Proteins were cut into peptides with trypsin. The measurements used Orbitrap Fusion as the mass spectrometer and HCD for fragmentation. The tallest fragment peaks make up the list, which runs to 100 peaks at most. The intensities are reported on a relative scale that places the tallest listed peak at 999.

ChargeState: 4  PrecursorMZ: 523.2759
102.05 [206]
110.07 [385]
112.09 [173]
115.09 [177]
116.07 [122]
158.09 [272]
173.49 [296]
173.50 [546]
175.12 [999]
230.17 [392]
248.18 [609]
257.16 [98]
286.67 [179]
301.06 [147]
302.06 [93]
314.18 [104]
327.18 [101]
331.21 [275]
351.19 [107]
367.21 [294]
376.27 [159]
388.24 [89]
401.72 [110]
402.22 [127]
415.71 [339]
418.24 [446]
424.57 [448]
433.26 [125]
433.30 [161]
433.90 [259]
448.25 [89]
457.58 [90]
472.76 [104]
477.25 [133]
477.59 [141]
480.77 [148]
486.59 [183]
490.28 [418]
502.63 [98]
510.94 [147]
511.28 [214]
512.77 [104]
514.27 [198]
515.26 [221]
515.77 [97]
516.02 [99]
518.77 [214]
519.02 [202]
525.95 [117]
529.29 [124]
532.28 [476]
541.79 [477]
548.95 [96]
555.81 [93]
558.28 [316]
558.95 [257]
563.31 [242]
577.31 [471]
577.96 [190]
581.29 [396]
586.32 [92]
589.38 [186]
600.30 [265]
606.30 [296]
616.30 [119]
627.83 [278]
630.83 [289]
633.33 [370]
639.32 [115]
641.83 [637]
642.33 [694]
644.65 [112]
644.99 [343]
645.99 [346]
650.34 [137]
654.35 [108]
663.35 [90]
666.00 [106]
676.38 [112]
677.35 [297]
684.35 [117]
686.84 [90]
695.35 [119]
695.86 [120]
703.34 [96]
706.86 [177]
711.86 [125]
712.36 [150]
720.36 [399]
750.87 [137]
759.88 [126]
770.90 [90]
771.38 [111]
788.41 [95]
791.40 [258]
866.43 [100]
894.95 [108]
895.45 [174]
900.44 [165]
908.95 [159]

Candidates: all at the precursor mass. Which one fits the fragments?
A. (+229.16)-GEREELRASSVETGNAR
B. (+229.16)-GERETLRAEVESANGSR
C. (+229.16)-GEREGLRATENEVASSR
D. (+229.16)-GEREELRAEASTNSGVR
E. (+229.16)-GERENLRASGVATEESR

D

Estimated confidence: 0.99
Fragment assignments:
175.12	y1 +R
331.21	y3 +GV
418.24	y4 +S
532.28	y5 +N
633.33	y6 +T
720.36	y7 +S
791.40	y8 +A
630.83	y12^2
695.35	y13^2 +E
759.88	y14^2 +E
558.95	y15^3 +R
286.67	b3^2 +(+229.16)-GER
351.19	b4^2 +E
415.71	b5^2 +E
367.21	b7^3 +LR
650.34	b9^2 +AE
433.90	b9^3
457.58	b10^3 +A
486.59	b11^3 +S
558.28	b13^3 +TN
908.95	b15^2 +SG
606.30	b15^3
158.09	y1-NH3
257.16	y2-NH3
314.18	y3-NH3
514.27	y5-H2O
515.26	y5-NH3
616.30	y6-NH3
703.34	y7-NH3
686.84	y13-NH3^2
750.87	y14-H2O^2
684.35	b4-NH3
541.79	b7-NH3^2
577.31	b8-NH3^2
641.83	b9-NH3^2
677.35	b10-NH3^2
770.90	b12-H2O^2
771.38	b12-NH3^2
900.44	b15-NH3^2
388.24	a2
518.77	parent-H2O^4
519.02	parent-NH3^4
102.05	E immonium
112.09	R-NH3 immonium
230.17	cleaved tag
642.33	b9-NH3^2 13C
695.86	y13^2 13C